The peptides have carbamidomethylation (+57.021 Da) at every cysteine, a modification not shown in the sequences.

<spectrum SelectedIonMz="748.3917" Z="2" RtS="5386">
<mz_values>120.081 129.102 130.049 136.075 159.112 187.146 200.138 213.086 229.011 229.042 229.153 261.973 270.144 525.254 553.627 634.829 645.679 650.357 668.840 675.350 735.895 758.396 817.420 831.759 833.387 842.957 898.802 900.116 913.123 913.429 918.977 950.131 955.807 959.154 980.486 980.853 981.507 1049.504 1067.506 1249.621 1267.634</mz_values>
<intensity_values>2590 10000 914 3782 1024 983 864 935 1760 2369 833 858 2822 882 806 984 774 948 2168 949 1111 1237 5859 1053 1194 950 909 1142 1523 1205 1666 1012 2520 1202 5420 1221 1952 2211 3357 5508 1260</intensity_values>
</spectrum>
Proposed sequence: KASGWSSIYSVTIP
Reliability: 0.90
Formula: C69H106N16O21
Calculated monoisotopic mass: 1494.7718 Da
Matched intensity: 41%
Bonds covered: 5 of 13
Order not shown by the fragments: K1-A2, S3-I8, V11-T12, I13-P14
Peak annotations: 817.420 is b8+, 1249.621 is b12-H2O+, 980.486 is b9+, 136.075 is immonium Y, 1067.506 is b10+, 270.144 is b3-NH3+, 1049.504 is b10-H2O+, 1267.634 is b12+, 525.254 is b10-H2O++, 200.138 is b2+, 229.153 is y2+

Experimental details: This one is from Homo sapiens. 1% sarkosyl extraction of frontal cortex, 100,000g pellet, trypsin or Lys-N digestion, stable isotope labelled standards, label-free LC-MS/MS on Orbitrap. The sample: material: frontal cortex; clinical group: Alzheimer's disease. Proteins were cut into peptides with Lys-N. Spectra were acquired by HCD fragmentation; the instrument was Orbitrap Eclipse.